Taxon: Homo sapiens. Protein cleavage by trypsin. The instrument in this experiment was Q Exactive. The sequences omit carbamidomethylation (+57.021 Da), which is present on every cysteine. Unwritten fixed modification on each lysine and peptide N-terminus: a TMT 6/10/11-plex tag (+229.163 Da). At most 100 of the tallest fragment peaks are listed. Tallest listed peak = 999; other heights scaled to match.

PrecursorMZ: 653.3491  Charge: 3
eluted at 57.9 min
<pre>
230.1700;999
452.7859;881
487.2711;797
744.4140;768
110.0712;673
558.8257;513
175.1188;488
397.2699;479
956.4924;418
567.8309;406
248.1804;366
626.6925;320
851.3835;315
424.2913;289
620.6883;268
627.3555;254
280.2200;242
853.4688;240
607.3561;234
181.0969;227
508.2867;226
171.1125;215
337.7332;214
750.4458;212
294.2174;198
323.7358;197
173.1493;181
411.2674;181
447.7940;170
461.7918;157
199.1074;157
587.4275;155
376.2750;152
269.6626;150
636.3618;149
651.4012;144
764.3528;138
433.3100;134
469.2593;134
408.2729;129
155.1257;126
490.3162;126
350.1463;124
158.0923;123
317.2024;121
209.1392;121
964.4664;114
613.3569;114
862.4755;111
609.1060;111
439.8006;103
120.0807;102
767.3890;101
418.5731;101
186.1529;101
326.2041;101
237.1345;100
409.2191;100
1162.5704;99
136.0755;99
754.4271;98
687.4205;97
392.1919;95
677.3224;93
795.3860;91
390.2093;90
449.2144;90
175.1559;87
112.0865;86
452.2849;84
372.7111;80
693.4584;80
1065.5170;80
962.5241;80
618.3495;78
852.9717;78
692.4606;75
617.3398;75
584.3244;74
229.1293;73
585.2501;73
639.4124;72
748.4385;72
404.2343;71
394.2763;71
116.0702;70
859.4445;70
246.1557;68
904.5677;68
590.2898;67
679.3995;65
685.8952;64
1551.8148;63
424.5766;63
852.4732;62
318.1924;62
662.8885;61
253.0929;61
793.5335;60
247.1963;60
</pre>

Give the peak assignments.
175.1188 y1 +R, 246.1557 y2 +A, 409.2191 y3 +Y, 508.2867 y4 +V, 607.3561 y5 +V, 744.4140 y6 +H, 372.7111 y6^2, 859.4445 y7 +D, 956.4924 y8 +P, 587.4275 b1 +K, 294.2174 b1^2, 337.7332 b2^2 +S, 411.2674 b3^2 +F, 158.0923 y1-NH3, 229.1293 y2-NH3, 392.1919 y3-NH3, 904.5677 b4-H3PO4, 452.7859 b4-H3PO4^2, 558.8257 b6-H3PO4^2, 627.3555 b7-H3PO4^2, 793.5335 a3, 620.6883 parent-H3PO4^3, 350.1463 int(PDH), 449.2144 int(PDHV), 110.0712 imm(H), 112.0865 imm(R-NH3), 120.0807 imm(F), 136.0755 imm(Y), 230.1700 cleaved tag

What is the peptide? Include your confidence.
{"KSFT[+79.9663]PDHVVYAR": 0.99}

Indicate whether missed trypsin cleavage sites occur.
Yes; the enzyme missed 1, after K1.

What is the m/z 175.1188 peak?
m/z 175.1188 is y1: the last residue (R), charge 1+.

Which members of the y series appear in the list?
y1, y2, y3, y4, y5, y6, y7 and y8.